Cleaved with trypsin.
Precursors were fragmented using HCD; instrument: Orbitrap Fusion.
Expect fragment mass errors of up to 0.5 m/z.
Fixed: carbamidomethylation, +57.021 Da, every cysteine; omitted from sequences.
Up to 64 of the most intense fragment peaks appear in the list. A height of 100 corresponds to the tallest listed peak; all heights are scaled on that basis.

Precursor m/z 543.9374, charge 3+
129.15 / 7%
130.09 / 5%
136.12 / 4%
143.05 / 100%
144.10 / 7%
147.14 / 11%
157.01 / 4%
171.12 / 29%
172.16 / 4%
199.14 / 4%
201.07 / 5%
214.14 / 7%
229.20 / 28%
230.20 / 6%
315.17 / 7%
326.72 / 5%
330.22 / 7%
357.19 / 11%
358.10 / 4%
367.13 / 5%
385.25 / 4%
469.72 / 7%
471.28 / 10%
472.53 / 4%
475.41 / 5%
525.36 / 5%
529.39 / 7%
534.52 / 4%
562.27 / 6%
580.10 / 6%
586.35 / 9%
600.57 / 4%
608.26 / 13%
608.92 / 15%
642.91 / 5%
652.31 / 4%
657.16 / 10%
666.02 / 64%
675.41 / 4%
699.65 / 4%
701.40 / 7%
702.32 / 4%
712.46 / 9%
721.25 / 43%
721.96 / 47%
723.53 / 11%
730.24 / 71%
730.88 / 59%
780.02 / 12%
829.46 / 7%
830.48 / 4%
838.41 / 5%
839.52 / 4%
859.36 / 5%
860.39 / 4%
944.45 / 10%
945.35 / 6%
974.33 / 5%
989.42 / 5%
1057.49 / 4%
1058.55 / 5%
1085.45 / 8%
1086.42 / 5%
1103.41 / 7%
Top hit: AVEDGTLDKDDNPLK
Estimated probability: 0.99
Modified residues: none
Formula: C68H112N18O28
Monoisotopic mass: 1628.7893 Da
Bond coverage: 12 of 14
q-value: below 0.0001
Neutral mass: 1628.790 Da
Stretches of unproven order: G5-T6, P13-L14
Matched peaks: 129.15 [y1-H2O], 143.05 [a2], 147.14 [y1], 171.12 [b2], 357.19 [y3], 358.10 [y3 13C], 471.28 [y4], 529.39 [y9++], 586.35 [y5], 608.26 [y11++], 657.16 [y12-H2O++ or y12-NH3++], 666.02 [y12++], 701.40 [y6], 702.32 [y6 13C], 730.24 [y13++], 780.02 [y14++], 829.46 [y7], 830.48 [y7 13C], 944.45 [y8], 945.35 [y8 13C], 1057.49 [y9]